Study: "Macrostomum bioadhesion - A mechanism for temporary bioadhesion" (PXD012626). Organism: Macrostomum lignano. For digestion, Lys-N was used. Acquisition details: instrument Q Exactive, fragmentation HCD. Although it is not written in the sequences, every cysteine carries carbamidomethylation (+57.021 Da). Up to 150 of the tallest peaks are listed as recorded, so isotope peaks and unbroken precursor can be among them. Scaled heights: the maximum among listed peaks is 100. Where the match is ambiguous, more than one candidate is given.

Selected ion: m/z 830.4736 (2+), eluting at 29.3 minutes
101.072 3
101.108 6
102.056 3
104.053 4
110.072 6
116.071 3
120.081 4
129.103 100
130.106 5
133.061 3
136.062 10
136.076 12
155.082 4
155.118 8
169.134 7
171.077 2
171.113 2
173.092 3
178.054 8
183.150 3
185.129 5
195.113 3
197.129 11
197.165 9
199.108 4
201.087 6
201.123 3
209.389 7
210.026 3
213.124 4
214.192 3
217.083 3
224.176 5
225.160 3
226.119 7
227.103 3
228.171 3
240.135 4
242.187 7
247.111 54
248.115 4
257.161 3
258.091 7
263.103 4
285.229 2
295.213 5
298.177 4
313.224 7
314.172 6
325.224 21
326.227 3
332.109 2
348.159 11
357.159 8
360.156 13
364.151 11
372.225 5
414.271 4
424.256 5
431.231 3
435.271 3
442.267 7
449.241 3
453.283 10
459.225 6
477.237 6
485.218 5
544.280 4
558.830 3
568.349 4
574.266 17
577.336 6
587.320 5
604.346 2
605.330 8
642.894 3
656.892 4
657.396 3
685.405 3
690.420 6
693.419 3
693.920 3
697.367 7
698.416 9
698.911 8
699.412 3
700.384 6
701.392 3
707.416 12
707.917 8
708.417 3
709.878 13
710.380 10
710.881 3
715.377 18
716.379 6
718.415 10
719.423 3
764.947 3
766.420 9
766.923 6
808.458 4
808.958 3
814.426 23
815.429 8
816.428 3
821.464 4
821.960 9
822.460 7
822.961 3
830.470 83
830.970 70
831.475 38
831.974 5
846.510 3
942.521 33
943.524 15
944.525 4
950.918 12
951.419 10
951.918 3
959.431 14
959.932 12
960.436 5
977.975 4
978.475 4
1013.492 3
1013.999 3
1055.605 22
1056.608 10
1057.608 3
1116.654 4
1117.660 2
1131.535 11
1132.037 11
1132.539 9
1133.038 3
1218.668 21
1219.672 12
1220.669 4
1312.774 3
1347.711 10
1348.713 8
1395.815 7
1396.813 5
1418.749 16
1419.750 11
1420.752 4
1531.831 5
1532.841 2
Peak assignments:
y2 +PM	247.111
y3 +T	348.159
y5 +PV	544.280
y6 +R	700.384
y7 +N	814.426
y8 +K	942.521
y9 +I	1055.605
y10 +Y	1218.668
y11 +E	1347.711
y12 +A	1418.749
y12++	709.878
y13 +L	1531.831
y13++	766.420
b2 +KL	242.187
b3 +A	313.224
b4 +E	442.267
b5 +Y	605.330
b6 +I	718.415
b7 +K	846.510
b9 +NR	1116.654
b9++	558.830
b11 +PV	1312.774
b11++	656.892
b12++ +T	707.416
b2-H2O	224.176
b2-NH3	225.160
b3-H2O	295.213
b4-H2O	424.256
b5-H2O	587.320
b12-H2O	1395.815
b12-H2O++	698.416
a1	101.108
a2	214.192
a3	285.229
a4	414.271
a5	577.336
a6	690.420
prec-H2O++	821.464
prec-NH3++	821.960
prec++	830.470
int(PV-CO)	169.134
int(TP-CO)	171.113
int(AE-CO)	173.092
int(LA)	185.129
int(PV)	197.129
int(TP)	199.108
int(AE)	201.087
int(VT)	201.123
int(PVT)	298.177
int(LAE)	314.172
int(AEY)	364.151
int(LAEY)	477.237
immonium E	102.056
immonium M	104.053
immonium Y	136.076
y2 isotope	248.115
b11++ isotope	657.396
y6 isotope	701.392
b12++ isotope	707.917
b12++ 2nd isotope	708.417
y12++ isotope	710.380
y12++ 2nd isotope	710.881
b6 isotope	719.423
y13++ isotope	766.923
y7 isotope	815.429
y7 2nd isotope	816.428
prec-NH3++ isotope	822.460
prec-NH3++ 2nd isotope	822.961
prec++ isotope	830.970
prec++ 2nd isotope	831.475
prec++ 3rd isotope	831.974
y8 isotope	943.524
y8 2nd isotope	944.525
y9 isotope	1056.608
y9 2nd isotope	1057.608
b9 isotope	1117.660
y10 isotope	1219.672
y10 2nd isotope	1220.669
y11 isotope	1348.713
b12-H2O isotope	1396.813
y12 isotope	1419.750
y12 2nd isotope	1420.752
y13 isotope	1532.841
Match: KLAEYIKNRPVTPM 90%
PTMs: none
Monoisotopic mass: 1658.9178 Da
Intensity explained: 62%
Bonds covered: 11 of 13